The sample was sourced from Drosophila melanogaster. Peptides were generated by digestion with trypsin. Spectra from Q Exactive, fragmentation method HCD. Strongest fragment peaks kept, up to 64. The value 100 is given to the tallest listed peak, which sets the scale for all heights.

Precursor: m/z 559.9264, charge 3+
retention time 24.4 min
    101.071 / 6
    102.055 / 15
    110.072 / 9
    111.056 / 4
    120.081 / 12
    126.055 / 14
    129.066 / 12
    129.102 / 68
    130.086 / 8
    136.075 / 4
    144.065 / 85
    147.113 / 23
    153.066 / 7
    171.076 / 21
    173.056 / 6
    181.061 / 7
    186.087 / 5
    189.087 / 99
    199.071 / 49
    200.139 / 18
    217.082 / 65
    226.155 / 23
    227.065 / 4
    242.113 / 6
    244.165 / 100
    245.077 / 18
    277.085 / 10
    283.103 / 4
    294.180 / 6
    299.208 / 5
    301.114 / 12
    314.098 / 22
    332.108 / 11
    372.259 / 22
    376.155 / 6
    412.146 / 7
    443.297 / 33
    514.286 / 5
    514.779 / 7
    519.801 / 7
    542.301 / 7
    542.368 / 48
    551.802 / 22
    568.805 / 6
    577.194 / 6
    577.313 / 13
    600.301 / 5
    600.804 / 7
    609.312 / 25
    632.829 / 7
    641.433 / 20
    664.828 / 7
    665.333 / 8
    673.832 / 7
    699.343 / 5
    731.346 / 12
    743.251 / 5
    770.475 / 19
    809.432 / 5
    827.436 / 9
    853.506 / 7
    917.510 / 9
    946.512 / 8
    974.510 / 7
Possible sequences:
1) DTDEN(deam)GQM(ox)EVVAKPK [confident, 99%]
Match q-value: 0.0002
Order not shown by the fragments: D1-T2, G6-Q7
Assigned peaks: 101.07 immonium Q, 102.06 immonium E, 129.10 y(1)-H2O+, 130.09 y(1)-NH3+, 147.11 y(1)+, 173.06 N(deam)G internal, 186.09 GQ internal, 189.09 a(2)+, 199.07 b(2)-H2O+, 200.14 AK internal, 217.08 b(2)+, 226.16 y(2)-H2O+, 227.07 DE-H2O internal, 244.17 y(2)+, 245.08 DE internal, 277.09 M(ox)E internal, 299.21 VAK internal, 301.11 N(deam)GQ internal, 314.10 b(3)-H2O+, 332.11 b(3)+, 372.26 y(3)+, 376.16 M(ox)EV internal, 443.30 y(4)+, 514.29 y(9)-H2O++, 514.78 y(9)-NH3++, 519.80 y(10)-CH4SO++, 542.37 y(5)+, 551.80 y(10)++, 577.31 y(11)-CH4SO++, 600.30 y(11)-H2O++, 600.80 y(11)-NH3++, 609.31 y(11)++, 641.43 y(6)+, 664.83 y(12)-H2O++, 665.33 y(12)-H2O++ M+1, 673.83 y(12)++, 699.34 y(13)-CH4SO++, 731.35 y(13)++, 743.25 b(7)-H2O+, 770.48 y(7)+, 917.51 y(8)+